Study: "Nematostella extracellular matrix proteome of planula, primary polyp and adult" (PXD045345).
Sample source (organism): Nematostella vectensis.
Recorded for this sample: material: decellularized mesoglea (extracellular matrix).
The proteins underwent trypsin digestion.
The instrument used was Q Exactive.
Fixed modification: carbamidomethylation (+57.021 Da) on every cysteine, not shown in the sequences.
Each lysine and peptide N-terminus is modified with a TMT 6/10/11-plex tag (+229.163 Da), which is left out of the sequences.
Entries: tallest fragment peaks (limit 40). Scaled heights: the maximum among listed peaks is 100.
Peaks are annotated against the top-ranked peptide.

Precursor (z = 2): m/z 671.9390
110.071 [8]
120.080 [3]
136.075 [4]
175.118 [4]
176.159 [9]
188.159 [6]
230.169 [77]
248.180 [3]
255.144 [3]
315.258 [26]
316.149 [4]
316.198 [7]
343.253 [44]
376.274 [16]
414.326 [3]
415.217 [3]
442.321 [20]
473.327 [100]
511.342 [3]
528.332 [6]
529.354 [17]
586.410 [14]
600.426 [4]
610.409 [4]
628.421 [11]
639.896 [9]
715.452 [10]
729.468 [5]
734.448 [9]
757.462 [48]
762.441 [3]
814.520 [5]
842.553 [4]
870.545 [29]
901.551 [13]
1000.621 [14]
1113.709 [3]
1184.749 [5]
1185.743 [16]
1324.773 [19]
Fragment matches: 376.274 = y1 +K, 473.327 = y2 +P, 586.410 = y3 +I, 715.452 = y4 +E, 814.520 = y5 +V, 901.551 = y6 +S, 1000.621 = y7 +V, 343.253 = b1 +I, 442.321 = b2 +V, 529.354 = b3 +S, 628.421 = b4 +V, 757.462 = b5 +E, 870.545 = b6 +I, 511.342 = b3-18, 610.409 = b4-18, 315.258 = a1, 414.326 = a2, 600.426 = a4, 729.468 = a5, 842.553 = a6, 316.149 = int. SVE, 415.217 = int. VSVE, 230.169 = intact tag
ID: IVSVEIPK [99%]
Modified residues: only the fixed ones | Molecular formula: C57[13C]8H113N11[15N]2O16 | Theoretical neutral mass: 1341.8637 Da | Backbone bonds with an ion: 7 of 7 | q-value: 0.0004 | Protein match: DNA replication complex GINS protein PSF3 (NEMVEDRAFT_v1g191511, A7SMZ3) | Organism: Nematostella vectensis | Neutral mass: 1341.863 Da | Order taken from the database: none